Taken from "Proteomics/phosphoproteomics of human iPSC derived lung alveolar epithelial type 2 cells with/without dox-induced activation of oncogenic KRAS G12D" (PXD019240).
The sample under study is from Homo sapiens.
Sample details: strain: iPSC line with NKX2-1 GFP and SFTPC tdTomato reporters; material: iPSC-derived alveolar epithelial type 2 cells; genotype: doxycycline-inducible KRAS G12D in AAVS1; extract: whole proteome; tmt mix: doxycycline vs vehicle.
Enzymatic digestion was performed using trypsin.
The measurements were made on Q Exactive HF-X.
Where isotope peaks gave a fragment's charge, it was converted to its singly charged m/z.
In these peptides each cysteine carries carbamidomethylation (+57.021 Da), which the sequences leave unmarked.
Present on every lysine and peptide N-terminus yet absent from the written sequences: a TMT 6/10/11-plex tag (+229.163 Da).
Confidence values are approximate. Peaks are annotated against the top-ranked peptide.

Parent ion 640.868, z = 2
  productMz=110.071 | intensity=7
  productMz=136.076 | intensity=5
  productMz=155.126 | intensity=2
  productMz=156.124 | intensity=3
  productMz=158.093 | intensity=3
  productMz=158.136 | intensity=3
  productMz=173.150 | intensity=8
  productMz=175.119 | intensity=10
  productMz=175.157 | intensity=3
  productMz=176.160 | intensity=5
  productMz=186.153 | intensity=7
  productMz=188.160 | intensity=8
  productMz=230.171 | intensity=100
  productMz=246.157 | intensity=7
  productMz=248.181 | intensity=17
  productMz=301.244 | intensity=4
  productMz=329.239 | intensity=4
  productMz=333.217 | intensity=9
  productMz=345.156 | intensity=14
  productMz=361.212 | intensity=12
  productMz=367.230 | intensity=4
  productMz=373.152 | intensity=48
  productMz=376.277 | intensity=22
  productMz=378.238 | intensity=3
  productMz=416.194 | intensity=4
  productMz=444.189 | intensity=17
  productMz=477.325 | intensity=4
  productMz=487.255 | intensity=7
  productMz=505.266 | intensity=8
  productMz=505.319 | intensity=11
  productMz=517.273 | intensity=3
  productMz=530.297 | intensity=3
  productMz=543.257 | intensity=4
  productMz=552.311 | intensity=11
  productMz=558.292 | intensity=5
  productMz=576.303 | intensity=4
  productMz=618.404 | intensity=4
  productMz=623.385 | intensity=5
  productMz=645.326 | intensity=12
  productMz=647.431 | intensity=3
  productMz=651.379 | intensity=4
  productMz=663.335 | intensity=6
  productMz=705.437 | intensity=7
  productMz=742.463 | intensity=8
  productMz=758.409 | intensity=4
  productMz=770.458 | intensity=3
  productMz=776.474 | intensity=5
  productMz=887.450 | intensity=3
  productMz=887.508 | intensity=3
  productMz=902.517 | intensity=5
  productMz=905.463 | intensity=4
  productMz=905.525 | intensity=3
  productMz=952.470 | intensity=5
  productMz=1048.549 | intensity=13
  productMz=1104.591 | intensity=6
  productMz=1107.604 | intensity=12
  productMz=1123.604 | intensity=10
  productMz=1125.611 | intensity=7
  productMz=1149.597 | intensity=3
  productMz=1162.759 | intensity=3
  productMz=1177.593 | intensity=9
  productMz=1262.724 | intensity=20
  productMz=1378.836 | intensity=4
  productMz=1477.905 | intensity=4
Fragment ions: 376.277 (y1+), 505.319 (y2+), 618.404 (y3+), 705.437 (y4+), 776.474 (y5+), 505.266 (b2+), 576.303 (b3+), 663.335 (b4+), 905.463 (b6+), 887.508 (y6-NH3+), 487.255 (b2-H2O+), 558.292 (b3-H2O+), 645.326 (b4-H2O+), 758.409 (b5-H2O+), 887.450 (b6-H2O+), 230.171 (cleaved tag)
Proposed peptide: M[Oxidation]QASIEK
Probability correct: 0.99
Elemental formula: C49[13C]8H99N11[15N]2O17S
Theoretical neutral mass: 1279.7212 Da
Explained intensity: 36%
Bond coverage: 5 of 6
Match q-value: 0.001
Protein match: Nucleophosmin (NPM1, P06748)
Residues: 251-257
Order not fixed by the main ion series: M1-Q2